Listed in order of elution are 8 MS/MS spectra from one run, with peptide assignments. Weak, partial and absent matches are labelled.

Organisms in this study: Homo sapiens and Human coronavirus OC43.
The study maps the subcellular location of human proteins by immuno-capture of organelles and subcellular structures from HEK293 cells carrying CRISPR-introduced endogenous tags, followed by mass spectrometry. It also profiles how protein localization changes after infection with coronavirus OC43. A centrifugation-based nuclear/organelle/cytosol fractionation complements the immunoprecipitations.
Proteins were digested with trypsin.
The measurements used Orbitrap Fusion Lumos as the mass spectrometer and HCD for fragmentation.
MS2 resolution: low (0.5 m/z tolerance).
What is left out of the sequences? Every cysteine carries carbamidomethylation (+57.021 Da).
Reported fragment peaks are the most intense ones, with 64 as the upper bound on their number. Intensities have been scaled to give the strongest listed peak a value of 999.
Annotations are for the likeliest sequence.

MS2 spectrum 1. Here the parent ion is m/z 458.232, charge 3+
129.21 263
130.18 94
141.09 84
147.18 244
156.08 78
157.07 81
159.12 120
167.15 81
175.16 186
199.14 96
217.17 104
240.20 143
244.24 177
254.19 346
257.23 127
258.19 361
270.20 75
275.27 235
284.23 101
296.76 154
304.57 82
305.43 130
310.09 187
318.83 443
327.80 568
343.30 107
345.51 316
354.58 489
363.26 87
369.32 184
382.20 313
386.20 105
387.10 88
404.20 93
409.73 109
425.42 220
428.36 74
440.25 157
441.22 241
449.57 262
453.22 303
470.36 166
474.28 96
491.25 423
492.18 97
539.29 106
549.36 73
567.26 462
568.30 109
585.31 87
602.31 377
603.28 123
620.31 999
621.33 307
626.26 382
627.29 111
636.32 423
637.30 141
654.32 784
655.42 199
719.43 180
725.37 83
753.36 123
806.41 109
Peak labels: y1+ +K = 147.18 | y2+ +Q = 275.27 | y3+ +E = 404.20 | y4+ +S = 491.25 | y5+ +E = 620.31 | y6+ +V = 719.43 | y7+ +S = 806.41 | b2+ +RP = 254.19 | b3+ +Q = 382.20 | b4+ +A = 453.22 | b5+ +N = 567.26 | b5++ = 284.23 | b6+ +S = 654.32 | b6++ = 327.80 | b7+ +V = 753.36 | y2-NH3+ = 258.19 | y3-H2O+ = 386.20 | b5-H2O+ = 549.36 | b6-H2O++ = 318.83 | a5+ = 539.29 | y4+ M+1 = 492.18 | b5+ M+1 = 568.30 | y5+ M+1 = 621.33 | b6+ M+1 = 655.42
Matches:
  RPQANSVESEQK (0.99)
Calculated monoisotopic mass: 1371.6743 Da | Species: Homo sapiens

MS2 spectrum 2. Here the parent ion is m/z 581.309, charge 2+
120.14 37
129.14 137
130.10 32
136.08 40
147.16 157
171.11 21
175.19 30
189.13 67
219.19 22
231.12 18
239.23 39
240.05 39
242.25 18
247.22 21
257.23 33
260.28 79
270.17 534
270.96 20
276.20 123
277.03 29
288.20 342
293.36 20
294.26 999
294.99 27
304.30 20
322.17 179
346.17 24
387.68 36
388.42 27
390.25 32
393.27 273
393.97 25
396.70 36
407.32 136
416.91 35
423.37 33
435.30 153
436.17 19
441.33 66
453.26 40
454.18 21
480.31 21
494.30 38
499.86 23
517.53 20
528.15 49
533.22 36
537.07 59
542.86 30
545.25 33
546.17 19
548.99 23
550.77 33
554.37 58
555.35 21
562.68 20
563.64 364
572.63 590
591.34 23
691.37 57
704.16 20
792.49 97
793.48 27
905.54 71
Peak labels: y1+ +R = 175.19 | y2+ +E = 304.30 | y3+ +H = 441.33 | y4+ +L = 554.37 | y5+ +H = 691.37 | y6+ +T = 792.49 | y7+ +I = 905.54 | b2+ +QQ = 257.23 | b2-H2O+ = 239.23 | b5-NH3+ = 591.34 | prec-H2O++ = 572.63 | y4+ M+1 = 555.35 | y6+ M+1 = 793.48
Matches:
  QQITHLHER (0.99)
Calculated monoisotopic mass: 1160.6051 Da | Species: Homo sapiens

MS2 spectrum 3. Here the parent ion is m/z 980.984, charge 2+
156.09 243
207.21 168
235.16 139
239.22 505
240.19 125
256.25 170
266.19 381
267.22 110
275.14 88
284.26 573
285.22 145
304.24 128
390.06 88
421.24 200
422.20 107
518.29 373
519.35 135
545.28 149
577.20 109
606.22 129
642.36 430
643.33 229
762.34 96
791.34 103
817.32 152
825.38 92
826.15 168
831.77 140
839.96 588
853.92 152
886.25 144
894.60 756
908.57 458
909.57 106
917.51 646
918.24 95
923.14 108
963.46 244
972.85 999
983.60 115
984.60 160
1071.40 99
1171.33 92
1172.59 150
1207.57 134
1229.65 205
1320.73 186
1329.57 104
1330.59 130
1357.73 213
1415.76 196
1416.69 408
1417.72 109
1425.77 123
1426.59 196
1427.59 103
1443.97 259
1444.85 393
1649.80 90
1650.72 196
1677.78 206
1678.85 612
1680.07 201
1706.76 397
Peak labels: y2+ +HK = 284.26 | y3+ +H = 421.24 | y4+ +P = 518.29 | b2+ +VR = 256.25 | b6+ = 642.36 | b9+ +LNN = 983.60 | b16+ = 1677.78 | y2-H2O+ = 266.19 | b2-NH3+ = 239.22 | b14-H2O+ = 1425.77 | b14-NH3+ = 1426.59 | a14+ = 1415.76 | a16+ = 1649.80 | prec-NH3++ = 972.85 | y4+ M+1 = 519.35 | b6+ M+1 = 643.33 | b14-NH3+ M+1 = 1427.59
Matches:
  VRPSSDLNNSTGQSPHHK (0.90)
Calculated monoisotopic mass: 1959.9511 Da | Species: Homo sapiens

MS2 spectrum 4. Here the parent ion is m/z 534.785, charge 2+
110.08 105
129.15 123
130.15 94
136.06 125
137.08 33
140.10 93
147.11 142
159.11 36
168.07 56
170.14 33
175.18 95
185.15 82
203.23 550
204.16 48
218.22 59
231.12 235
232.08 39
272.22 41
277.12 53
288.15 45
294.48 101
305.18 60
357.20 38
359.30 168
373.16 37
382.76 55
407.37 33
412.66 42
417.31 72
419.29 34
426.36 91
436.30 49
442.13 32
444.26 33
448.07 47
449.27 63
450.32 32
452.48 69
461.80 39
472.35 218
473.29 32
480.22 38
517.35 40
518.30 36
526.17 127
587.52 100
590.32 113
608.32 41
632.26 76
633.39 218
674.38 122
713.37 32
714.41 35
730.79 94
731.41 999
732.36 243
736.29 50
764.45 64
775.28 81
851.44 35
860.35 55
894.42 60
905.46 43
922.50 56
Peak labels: y1+ +K = 147.11 | y2+ +A = 218.22 | y3+ +S = 305.18 | y4+ +M = 436.30 | y7+ +PLE = 775.28 | b5+ = 633.39 | b6+ +M = 764.45 | b7+ +S = 851.44 | b7++ = 426.36 | b8+ +A = 922.50 | y1-H2O+ = 129.15 | y3-NH3+ = 288.15 | y4-NH3+ = 419.29 | b2-NH3+ = 277.12 | b3-H2O+ = 373.16 | b8-NH3+ = 905.46
Matches:
  HRPLEMSAK (0.99)
Calculated monoisotopic mass: 1067.5546 Da | Species: Homo sapiens

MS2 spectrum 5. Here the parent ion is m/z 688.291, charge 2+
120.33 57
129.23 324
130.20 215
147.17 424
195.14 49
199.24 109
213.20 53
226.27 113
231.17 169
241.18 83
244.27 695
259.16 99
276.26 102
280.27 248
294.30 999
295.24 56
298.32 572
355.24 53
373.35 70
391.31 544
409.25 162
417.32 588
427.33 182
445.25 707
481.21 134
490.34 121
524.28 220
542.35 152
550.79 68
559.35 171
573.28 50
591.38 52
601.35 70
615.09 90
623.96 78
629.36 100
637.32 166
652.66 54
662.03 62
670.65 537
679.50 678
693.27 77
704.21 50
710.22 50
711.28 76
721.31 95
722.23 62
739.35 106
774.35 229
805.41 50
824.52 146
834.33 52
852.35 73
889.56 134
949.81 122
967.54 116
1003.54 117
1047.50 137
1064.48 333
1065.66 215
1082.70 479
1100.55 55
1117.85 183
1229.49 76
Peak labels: y1+ +K = 147.17 | y2+ +F = 294.30 | y3+ +D = 409.25 | y4+ +D = 524.28 | y5+ +L = 637.32 | y6+ +H = 774.35 | y7+ +D = 889.56 | y7++ = 445.25 | y8+ +N = 1003.54 | y9++ +N = 559.35 | y10++ +E = 623.96 | b2+ +EE = 259.16 | b3+ +N = 373.35 | b6+ +NDH = 739.35 | b7+ +L = 852.35 | b8+ +D = 967.54 | b9+ +D = 1082.70 | y1-H2O+ = 129.23 | y2-H2O+ = 276.26 | y9-NH3+ = 1100.55 | b2-H2O+ = 241.18 | b3-H2O+ = 355.24 | b6-H2O+ = 721.31 | b7-H2O+ = 834.33 | b9-H2O+ = 1064.48 | a2+ = 231.17 | a6+ = 711.28 | prec-H2O++ = 679.50 | immonium F = 120.33 | b9-H2O+ M+1 = 1065.66
Matches:
  EENNDHLDDFK (0.99)
Calculated monoisotopic mass: 1374.5688 Da | Species: Homo sapiens

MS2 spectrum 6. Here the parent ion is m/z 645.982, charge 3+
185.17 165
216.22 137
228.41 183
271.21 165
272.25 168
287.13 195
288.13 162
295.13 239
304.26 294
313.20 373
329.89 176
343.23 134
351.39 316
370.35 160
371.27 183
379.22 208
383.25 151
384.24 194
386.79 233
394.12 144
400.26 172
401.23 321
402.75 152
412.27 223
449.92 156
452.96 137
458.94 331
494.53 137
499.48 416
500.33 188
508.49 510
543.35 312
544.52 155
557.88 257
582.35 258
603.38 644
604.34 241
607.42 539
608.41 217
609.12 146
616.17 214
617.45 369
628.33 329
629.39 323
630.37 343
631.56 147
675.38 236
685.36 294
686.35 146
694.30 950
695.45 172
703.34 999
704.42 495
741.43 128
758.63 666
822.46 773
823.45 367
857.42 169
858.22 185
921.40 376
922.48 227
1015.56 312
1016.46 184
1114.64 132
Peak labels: y5+ = 607.42 | y5++ = 304.26 | y6+ +S = 694.30 | y7+ +Q = 822.46 | y8+ +V = 921.40 | y11++ +PSQ = 617.45 | b4+ = 379.22 | b7+ +PQV = 703.34 | b10+ +PSQ = 1015.56 | b10++ = 508.49 | b11+ +V = 1114.64 | b11++ = 557.88 | b7-H2O+ = 685.36 | b10-H2O++ = 499.48 | a7+ = 675.38 | y5+ M+1 = 608.41 | b7-H2O+ M+1 = 686.35 | y6+ M+1 = 695.45 | b7+ M+1 = 704.42 | y7+ M+1 = 823.45 | y8+ M+1 = 922.48 | b10+ M+1 = 1016.46
Matches:
  GPHSPQVPSQVQSPM[Oxidation]TSR (0.90)
Calculated monoisotopic mass: 1934.9269 Da | Species: Homo sapiens

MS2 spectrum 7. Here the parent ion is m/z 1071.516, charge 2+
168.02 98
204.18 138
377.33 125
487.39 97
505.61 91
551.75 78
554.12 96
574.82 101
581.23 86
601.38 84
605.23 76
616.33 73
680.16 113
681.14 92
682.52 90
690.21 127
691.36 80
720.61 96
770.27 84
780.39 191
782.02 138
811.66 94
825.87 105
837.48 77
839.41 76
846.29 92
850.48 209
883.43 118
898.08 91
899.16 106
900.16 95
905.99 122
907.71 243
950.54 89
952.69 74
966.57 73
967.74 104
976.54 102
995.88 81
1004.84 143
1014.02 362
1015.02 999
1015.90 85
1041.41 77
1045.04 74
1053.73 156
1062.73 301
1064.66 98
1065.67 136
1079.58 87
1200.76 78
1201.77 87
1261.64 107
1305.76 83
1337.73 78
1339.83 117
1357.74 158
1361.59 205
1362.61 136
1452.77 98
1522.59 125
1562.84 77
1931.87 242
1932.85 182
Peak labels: y5+ = 605.23 | y8+ +CPN = 976.54 | y10++ +SP = 581.23 | y11+ +T = 1261.64 | y18+ = 1931.87 | y18++ = 966.57 | y19++ +P = 1015.02 | a11+ = 1041.41 | prec-H2O++ = 1062.73 | y18+ M+1 = 1932.85
Matches:
  LPPQSSGVDTSPCPNSPVFR (0.90)
Calculated monoisotopic mass: 2141.0212 Da | Species: Homo sapiens

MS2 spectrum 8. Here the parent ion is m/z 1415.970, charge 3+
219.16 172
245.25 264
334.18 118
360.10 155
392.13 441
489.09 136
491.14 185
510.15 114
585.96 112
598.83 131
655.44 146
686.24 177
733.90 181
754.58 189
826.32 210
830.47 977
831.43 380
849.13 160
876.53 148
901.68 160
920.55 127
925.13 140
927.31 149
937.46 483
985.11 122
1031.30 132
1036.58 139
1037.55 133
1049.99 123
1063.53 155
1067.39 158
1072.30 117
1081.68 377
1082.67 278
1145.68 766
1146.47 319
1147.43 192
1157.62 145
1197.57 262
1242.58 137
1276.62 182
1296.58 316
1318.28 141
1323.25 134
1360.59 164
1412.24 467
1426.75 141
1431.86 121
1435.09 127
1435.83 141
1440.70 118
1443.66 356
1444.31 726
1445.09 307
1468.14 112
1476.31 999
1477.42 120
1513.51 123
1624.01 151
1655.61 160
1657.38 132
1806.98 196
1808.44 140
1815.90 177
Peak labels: y4+ = 392.13 | y5+ +V = 491.14 | y8+ +PQN = 830.47 | y9+ +A = 901.68 | y11+ +PM[Oxidation] = 1145.68 | y12+ +M = 1276.62 | y17+ = 1815.90 | y31++ = 1655.61 | b2+ +AF = 219.16 | b3+ +D = 334.18 | b8+ = 937.46 | b10+ +PY = 1197.57 | b11+ +V = 1296.58 | b14++ +PM[Oxidation]R = 849.13 | b21-H2O++ = 1157.62 | y8+ M+1 = 831.43
Matches:
  AFDEDEDDPYVPM[Oxidation]RPGVATPLVSSSDYMPM[Oxidation]APQNVSASK (0.80)
  AFDEDEDDPYVPMRPGVATPLVSSSDYM[Oxidation]PM[Oxidation]APQNVSASK (0.05)
Localization is not certain.
Species: Homo sapiens